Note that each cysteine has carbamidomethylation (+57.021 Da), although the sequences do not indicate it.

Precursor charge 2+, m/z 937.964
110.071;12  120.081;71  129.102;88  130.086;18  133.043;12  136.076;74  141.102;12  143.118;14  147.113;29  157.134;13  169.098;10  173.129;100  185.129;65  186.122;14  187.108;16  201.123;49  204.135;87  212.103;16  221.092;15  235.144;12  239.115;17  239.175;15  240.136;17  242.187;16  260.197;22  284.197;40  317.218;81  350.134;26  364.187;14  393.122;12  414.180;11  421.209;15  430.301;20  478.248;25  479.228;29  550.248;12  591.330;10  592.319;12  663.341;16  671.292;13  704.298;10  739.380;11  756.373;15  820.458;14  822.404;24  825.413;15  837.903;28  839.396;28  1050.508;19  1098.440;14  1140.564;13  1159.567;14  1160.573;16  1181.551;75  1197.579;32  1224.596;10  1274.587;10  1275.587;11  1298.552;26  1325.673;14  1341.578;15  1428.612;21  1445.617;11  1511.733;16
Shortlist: none found

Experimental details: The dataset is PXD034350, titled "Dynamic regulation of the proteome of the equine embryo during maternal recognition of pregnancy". The sample comes from Equus caballus. Experimental condition: material: embryo (conceptus). Digestion of the proteins employed trypsin. Fragmentation by HCD; spectra measured on Q Exactive HF.